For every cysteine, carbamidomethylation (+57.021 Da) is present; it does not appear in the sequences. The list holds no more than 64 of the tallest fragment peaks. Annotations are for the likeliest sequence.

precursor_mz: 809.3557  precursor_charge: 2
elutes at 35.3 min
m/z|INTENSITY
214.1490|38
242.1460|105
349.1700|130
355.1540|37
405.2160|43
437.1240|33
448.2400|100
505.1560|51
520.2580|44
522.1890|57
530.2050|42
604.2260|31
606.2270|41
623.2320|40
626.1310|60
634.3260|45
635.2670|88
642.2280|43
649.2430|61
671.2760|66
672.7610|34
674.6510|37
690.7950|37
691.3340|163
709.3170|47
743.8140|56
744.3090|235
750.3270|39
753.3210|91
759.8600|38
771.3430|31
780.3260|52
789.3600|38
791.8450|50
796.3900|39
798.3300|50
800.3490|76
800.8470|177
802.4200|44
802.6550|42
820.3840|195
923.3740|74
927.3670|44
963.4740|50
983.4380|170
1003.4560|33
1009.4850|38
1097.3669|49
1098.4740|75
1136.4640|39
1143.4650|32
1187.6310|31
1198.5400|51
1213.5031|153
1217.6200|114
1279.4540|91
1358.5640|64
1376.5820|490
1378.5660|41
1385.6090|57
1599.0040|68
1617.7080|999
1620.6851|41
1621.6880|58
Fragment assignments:
y3 +DSK 349.1700
y4 +V 448.2400
y5 +W 634.3260
y6 +G 691.3340
y7 +E 820.3840
y8 +Y 983.4380
y9 +D 1098.4740
y10 +D 1213.5031
y11 +Y 1376.5820
b2 +IQ 242.1460
b3 +Y 405.2160
b5 +DD 635.2670
b6 +Y 798.3300
b7 +E 927.3670
y11-H2O 1358.5640
y12-H2O++ 743.8140
y12-NH3++ 744.3090
b6-H2O 780.3260
precursor-H2O++ 800.3490
precursor-NH3++ 800.8470
precursor 1617.7080
Best hit: IQYDDYEGWVDSK - very strong
Modifications: none
Elemental formula: C73H100N16O26
Calculated mass: 1616.6995 Da
Matched intensity: 63%
Backbone bonds with an ion: 9 of 12
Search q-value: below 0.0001
From protein: SH3 domain-containing protein (SAMN05444388_102141, A0A1M6XPC8)
Residues: 46-58
Neutral mass: 1616.697 Da
Residues whose order the peaks leave open: I1-Q2, D11-K13

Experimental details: Sample origin: Flavobacterium johnsoniae. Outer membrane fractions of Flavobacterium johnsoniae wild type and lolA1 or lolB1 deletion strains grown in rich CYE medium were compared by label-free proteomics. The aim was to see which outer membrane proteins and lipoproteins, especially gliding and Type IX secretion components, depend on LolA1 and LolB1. The protease here was trypsin. These spectra were measured on timsTOF Pro.